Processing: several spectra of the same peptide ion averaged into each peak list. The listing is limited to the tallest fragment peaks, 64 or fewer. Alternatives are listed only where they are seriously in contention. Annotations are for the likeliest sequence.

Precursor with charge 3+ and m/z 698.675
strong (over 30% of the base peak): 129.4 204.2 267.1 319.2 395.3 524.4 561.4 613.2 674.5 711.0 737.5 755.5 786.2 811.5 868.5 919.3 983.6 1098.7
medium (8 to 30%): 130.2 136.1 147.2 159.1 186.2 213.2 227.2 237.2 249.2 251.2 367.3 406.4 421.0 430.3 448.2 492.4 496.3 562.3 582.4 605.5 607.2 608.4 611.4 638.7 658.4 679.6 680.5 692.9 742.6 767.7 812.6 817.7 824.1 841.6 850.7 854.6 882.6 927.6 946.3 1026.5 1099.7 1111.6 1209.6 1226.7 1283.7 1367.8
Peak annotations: 147.2 -> y1, 204.2 -> y2, 319.2 -> y3, 448.2 -> y4, 561.4 -> y5, 674.5 -> y6, 811.5 -> y7, 406.4 -> y7 2+, 882.6 -> y8, 983.6 -> y9, 492.4 -> y9 2+, 1098.7 -> y10, 1226.7 -> y11, 742.6 -> y14 2+, 786.2 -> y15 2+, 850.7 -> y16 2+, 919.3 -> y17 2+, 613.2 -> y17 3+, 159.1 -> b2, 395.3 -> b4, 524.4 -> b5, 611.4 -> b6, 755.5 -> b8, 868.5 -> b9, 1111.6 -> b11, 1283.7 -> b13, 711.0 -> b14 2+, 767.7 -> b15 2+, 824.1 -> b16 2+, 946.3 -> b18 2+, 186.2 -> y2-H2O, 430.3 -> y4-H2O, 1209.6 -> y11-NH3, 841.6 -> y16-H2O 2+, 680.5 -> b7-H2O, 737.5 -> b8-H2O, 496.3 -> a5, 367.3 -> a4 or y10 3+, 607.2 -> b12 2+ or y17-H2O 3+, 692.9 -> parent-H2O 3+, 562.3 -> y5 isotope, 812.6 -> y7 isotope, 1099.7 -> y10 isotope
Suggested sequence: SAVHESSGLQDTAHILEDGK (99%)
Mods: none | Chemical formula: C87H140N26O34 | Monoisotopic mass: 2093.0025 Da | Bond coverage: 17 of 19 | From protein: Poly [ADP-ribose] polymerase 1 (PARP1, Q9ZSV1) | Protein positions: 496-515 | Order taken from the database: S1-A2, S7-G8

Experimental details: The sample derives from Zea mays. Fragmentation | HCD. Low-resolution MS/MS; allow 0.5 m/z on fragment masses.